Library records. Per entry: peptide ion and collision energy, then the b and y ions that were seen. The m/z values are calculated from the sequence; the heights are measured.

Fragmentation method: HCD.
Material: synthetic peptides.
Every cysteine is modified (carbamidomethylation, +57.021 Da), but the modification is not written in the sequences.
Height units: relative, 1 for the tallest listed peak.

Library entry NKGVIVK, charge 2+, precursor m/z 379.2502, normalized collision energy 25
mz=515.355, h=1.000, ann=y5
mz=147.113, h=0.454, ann=y1
mz=322.229, h=0.299, ann=y6++
mz=512.319, h=0.255, ann=b5
mz=246.181, h=0.215, ann=y2
mz=611.388, h=0.161, ann=b6
mz=643.450, h=0.149, ann=y6
mz=399.235, h=0.119, ann=b4
mz=243.145, h=0.099, ann=b2
mz=359.265, h=0.093, ann=y3
mz=458.334, h=0.040, ann=y4
mz=300.167, h=0.028, ann=b3

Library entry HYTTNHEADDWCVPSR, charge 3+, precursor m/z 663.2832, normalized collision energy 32
mz=1105.473, h=1.000, ann=y9
mz=359.204, h=0.904, ann=y3
mz=301.130, h=0.840, ann=b2
mz=442.188, h=0.782, ann=b7++
mz=804.382, h=0.779, ann=y6
mz=617.268, h=0.705, ann=b5
mz=618.303, h=0.693, ann=y5
mz=377.667, h=0.621, ann=b6++
mz=592.734, h=0.486, ann=b10++
mz=1034.436, h=0.475, ann=y8
mz=919.409, h=0.439, ann=y7
mz=1234.516, h=0.430, ann=y10
mz=458.272, h=0.305, ann=y4
mz=175.119, h=0.225, ann=y1
mz=925.892, h=0.213, ann=y15++
mz=477.707, h=0.199, ann=b8++
mz=686.291, h=0.183, ann=y11++
mz=844.360, h=0.178, ann=y14++
mz=535.220, h=0.167, ann=b9++
mz=754.327, h=0.155, ann=b6
mz=685.773, h=0.101, ann=b11++
mz=1184.460, h=0.086, ann=b10
mz=883.369, h=0.061, ann=b7
mz=1371.575, h=0.058, ann=y11
mz=793.836, h=0.053, ann=y13++
mz=262.151, h=0.051, ann=y2
mz=743.312, h=0.048, ann=y12++
mz=402.177, h=0.046, ann=b3
mz=765.789, h=0.039, ann=b12++
mz=503.225, h=0.031, ann=b4
mz=252.116, h=0.026, ann=b4++

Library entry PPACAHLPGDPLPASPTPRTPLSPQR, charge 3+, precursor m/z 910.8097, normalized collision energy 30
mz=857.984, h=1.000, ann=y16++
mz=992.534, h=0.415, ann=y19++
mz=747.361, h=0.376, ann=b7
mz=1016.462, h=0.292, ann=b10
mz=634.277, h=0.182, ann=b6
mz=175.119, h=0.094, ann=y1
mz=497.218, h=0.085, ann=b5
mz=426.181, h=0.063, ann=b4
mz=1049.076, h=0.059, ann=y20++
mz=1117.606, h=0.035, ann=y21++
mz=266.150, h=0.031, ann=b3
mz=508.735, h=0.029, ann=b10++
mz=752.915, h=0.028, ann=y14++
mz=1226.599, h=0.023, ann=b12
mz=400.230, h=0.014, ann=y3
mz=798.447, h=0.011, ann=y7
mz=1153.124, h=0.011, ann=y22++
mz=697.399, h=0.011, ann=y6
mz=915.497, h=0.011, ann=y17++
mz=613.803, h=0.010, ann=b12++
mz=697.848, h=0.008, ann=b14++
mz=195.113, h=0.007, ann=b2
mz=526.304, h=0.006, ann=y9++
mz=557.261, h=0.005, ann=b11++

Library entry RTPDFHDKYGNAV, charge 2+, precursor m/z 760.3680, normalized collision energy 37
mz=470.236, h=1.000, ann=b4
mz=869.390, h=0.626, ann=b7
mz=435.199, h=0.413, ann=b7++
mz=580.778, h=0.406, ann=b9++
mz=617.304, h=0.352, ann=b5
mz=754.363, h=0.345, ann=b6
mz=499.246, h=0.331, ann=b8++
mz=609.289, h=0.265, ann=b10++
mz=666.310, h=0.164, ann=b11++
mz=258.156, h=0.163, ann=b2
mz=701.829, h=0.143, ann=b12++
mz=377.685, h=0.135, ann=b6++
mz=997.485, h=0.126, ann=b8
mz=651.346, h=0.089, ann=y6
mz=766.373, h=0.081, ann=y7

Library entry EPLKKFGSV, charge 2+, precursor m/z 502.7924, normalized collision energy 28
mz=444.253, h=1.000, ann=b8++
mz=438.271, h=0.645, ann=y8++
mz=537.303, h=0.453, ann=y5
mz=665.398, h=0.393, ann=y6
mz=778.482, h=0.276, ann=y7
mz=389.745, h=0.231, ann=y7++
mz=205.118, h=0.187, ann=y2
mz=887.499, h=0.110, ann=b8
mz=118.086, h=0.094, ann=y1
mz=409.208, h=0.083, ann=y4
mz=333.203, h=0.053, ann=y6++
mz=262.140, h=0.047, ann=y3
mz=227.103, h=0.031, ann=b2
mz=400.737, h=0.030, ann=b7++
mz=875.535, h=0.027, ann=y8
mz=800.466, h=0.019, ann=b7

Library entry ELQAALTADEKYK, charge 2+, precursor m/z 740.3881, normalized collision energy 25
mz=854.425, h=1.000, ann=y7
mz=967.509, h=0.938, ann=y8
mz=1109.584, h=0.845, ann=y10
mz=1038.547, h=0.766, ann=y9
mz=619.325, h=0.604, ann=y11++
mz=371.193, h=0.360, ann=b3
mz=753.378, h=0.352, ann=y6
mz=513.267, h=0.325, ann=b5
mz=442.230, h=0.260, ann=b4
mz=567.314, h=0.198, ann=y4
mz=675.867, h=0.191, ann=y12++
mz=1237.642, h=0.183, ann=y11
mz=626.351, h=0.181, ann=b6
mz=682.341, h=0.175, ann=y5
mz=310.176, h=0.171, ann=y2
mz=243.134, h=0.141, ann=b2
mz=147.113, h=0.111, ann=y1
mz=438.271, h=0.100, ann=y3
mz=1333.663, h=0.073, ann=b12
mz=727.398, h=0.066, ann=b7
mz=555.295, h=0.053, ann=y10++
mz=913.463, h=0.043, ann=b9
mz=1042.505, h=0.035, ann=b10
mz=519.777, h=0.021, ann=y9++
mz=1170.600, h=0.017, ann=b11

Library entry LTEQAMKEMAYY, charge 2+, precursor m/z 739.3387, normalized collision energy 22
mz=1133.533, h=1.000, ann=b10
mz=345.145, h=0.606, ann=y2
mz=182.081, h=0.406, ann=y1
mz=648.802, h=0.307, ann=b11++
mz=1006.437, h=0.224, ann=y8
mz=1296.596, h=0.220, ann=b11
mz=567.270, h=0.215, ann=b10++
mz=1062.496, h=0.207, ann=b9
mz=674.318, h=0.163, ann=b6
mz=935.400, h=0.150, ann=y7
mz=804.360, h=0.112, ann=y6
mz=215.139, h=0.082, ann=b2
mz=931.455, h=0.077, ann=b8
mz=472.240, h=0.076, ann=b4
mz=567.752, h=0.075, ann=y9++
mz=1263.538, h=0.060, ann=y10
mz=531.752, h=0.051, ann=b9++

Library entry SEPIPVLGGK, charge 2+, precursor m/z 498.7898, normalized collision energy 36
mz=570.361, h=1.000, ann=y6
mz=374.240, h=0.277, ann=y4
mz=217.082, h=0.150, ann=b2
mz=780.498, h=0.145, ann=y8
mz=261.156, h=0.136, ann=y3
mz=285.684, h=0.086, ann=y6++
mz=473.308, h=0.045, ann=y5
mz=683.445, h=0.040, ann=y7
mz=204.134, h=0.031, ann=y2
mz=147.113, h=0.028, ann=y1
mz=314.135, h=0.027, ann=b3
mz=390.753, h=0.014, ann=y8++

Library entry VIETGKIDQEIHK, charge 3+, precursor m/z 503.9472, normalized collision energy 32
mz=649.341, h=1.000, ann=y11++
mz=584.820, h=0.528, ann=y10++
mz=705.883, h=0.413, ann=y12++
mz=882.468, h=0.386, ann=y7
mz=213.160, h=0.369, ann=b2
mz=769.384, h=0.355, ann=y6
mz=284.172, h=0.327, ann=y2
mz=534.296, h=0.224, ann=y9++
mz=654.357, h=0.147, ann=y5
mz=147.113, h=0.138, ann=y1
mz=397.256, h=0.103, ann=y3
mz=1067.584, h=0.093, ann=y9
mz=505.785, h=0.088, ann=y8++
mz=526.298, h=0.051, ann=y4
mz=1168.632, h=0.039, ann=y10
mz=342.202, h=0.026, ann=b3
mz=1010.563, h=0.011, ann=y8
mz=441.738, h=0.006, ann=y7++